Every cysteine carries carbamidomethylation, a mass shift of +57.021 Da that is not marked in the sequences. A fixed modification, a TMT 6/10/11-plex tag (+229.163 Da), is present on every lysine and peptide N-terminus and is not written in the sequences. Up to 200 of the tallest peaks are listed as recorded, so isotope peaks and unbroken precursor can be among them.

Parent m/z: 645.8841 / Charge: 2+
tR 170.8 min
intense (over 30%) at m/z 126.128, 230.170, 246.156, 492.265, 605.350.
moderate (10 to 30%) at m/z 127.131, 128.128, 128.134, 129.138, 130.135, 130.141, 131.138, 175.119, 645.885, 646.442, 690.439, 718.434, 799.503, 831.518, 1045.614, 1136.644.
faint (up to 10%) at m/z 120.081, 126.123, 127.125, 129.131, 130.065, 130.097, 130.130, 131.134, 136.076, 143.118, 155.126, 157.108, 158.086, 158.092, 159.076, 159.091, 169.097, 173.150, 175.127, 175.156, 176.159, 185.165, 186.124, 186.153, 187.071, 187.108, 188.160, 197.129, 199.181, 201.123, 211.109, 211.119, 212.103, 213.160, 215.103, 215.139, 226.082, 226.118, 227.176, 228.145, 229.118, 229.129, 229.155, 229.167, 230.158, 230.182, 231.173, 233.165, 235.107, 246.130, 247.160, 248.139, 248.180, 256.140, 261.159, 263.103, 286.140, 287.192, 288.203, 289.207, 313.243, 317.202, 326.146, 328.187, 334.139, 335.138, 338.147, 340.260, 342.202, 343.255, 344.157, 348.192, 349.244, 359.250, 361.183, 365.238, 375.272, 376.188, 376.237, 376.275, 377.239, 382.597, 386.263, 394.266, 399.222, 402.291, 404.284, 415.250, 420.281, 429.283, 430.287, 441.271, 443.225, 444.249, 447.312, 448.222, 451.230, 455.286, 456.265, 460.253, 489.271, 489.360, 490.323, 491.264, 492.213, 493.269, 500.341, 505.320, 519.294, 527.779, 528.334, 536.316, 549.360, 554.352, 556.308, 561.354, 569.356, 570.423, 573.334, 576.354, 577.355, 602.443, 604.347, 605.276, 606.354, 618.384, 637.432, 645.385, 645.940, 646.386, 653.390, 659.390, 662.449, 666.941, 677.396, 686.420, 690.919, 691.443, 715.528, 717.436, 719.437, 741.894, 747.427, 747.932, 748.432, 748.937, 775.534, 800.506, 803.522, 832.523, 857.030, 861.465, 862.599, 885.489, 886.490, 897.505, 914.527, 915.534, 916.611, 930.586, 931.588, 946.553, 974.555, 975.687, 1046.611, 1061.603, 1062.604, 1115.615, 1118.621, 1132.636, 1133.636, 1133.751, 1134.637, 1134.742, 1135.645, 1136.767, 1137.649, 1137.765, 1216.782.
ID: FDLILVDAR (99%)
Chemical formula: C57[13C]4H100N13[15N]O16
Calculated monoisotopic mass: 1289.7546 Da
Precursor mass error: -0.8 ppm
Explained intensity: 76%
Backbone bonds with an ion: 8 of 8
Protein match: Cytosolic purine 5'-nucleotidase (NT5C2, P49902)
Position in protein: 283-291
Protein's organism: Homo sapiens
Cleavage: one end was not made by the enzyme
Annotated peaks: 175.119 is y1, 246.156 is y2, 361.183 is y3, 460.253 is y4, 573.334 is y5, 686.420 is y6, 799.503 is y7, 914.527 is y8, 377.239 is b1, 492.265 is b2, 605.350 is b3, 718.434 is b4, 831.518 is b5, 930.586 is b6, 1045.614 is b7, 157.108 is y1-H2O, 158.092 is y1-NH3, 228.145 is y2-H2O, 229.129 is y2-NH3, 344.157 is y3-NH3, 443.225 is y4-NH3, 556.308 is y5-NH3, 897.505 is y8-NH3, 349.244 is a1, 577.355 is a3, 690.439 is a4, 803.522 is a5, 645.885 is parent^2, 159.076 is internal DA-CO, 185.165 is internal LV-CO, 187.071 is internal DA, 187.108 is internal VD-CO, 199.181 is internal LI-CO, 201.123 is internal DL-CO, 213.160 is internal LV, 215.103 is internal VD, 227.176 is internal LI, 229.118 is internal DL, 286.140 is internal VDA, 328.187 is internal LVD, 340.260 is internal LIL, 342.202 is internal DLI, 399.222 is internal LVDA, 441.271 is internal ILVD, 455.286 is internal DLIL, 120.081 is Imm-F, 230.170 is cleaved tag, 126.123 is reporter, 126.128 is reporter, 127.125 is reporter, 127.131 is reporter, 128.128 is reporter, 128.134 is reporter, 129.131 is reporter, 129.138 is reporter, 130.130 is reporter, 130.135 is reporter, 130.141 is reporter, 131.134 is reporter, 131.138 is reporter, 231.173 is cleaved tag 13C, 247.160 is y2 13C, 493.269 is b2 13C, 606.354 is b3 13C, 646.386 is parent^2 13C, 691.443 is a4 13C, 719.437 is b4 13C, 800.506 is y7 13C, 832.523 is b5 13C, 915.534 is y8 13C, 931.588 is b6 13C, 1046.611 is b7 13C

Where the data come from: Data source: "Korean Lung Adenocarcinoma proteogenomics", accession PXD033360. Biological source: Homo sapiens. Recorded for this sample: material: lung tissue; clinical group: never-smoker lung adenocarcinoma without EGFR or ALK alteration; extract: tryptic peptides, high-pH reversed-phase fraction, global proteome; fraction: 14. Peptides were produced with trypsin as the protease. The measurements used Q Exactive as the mass spectrometer and HCD for fragmentation.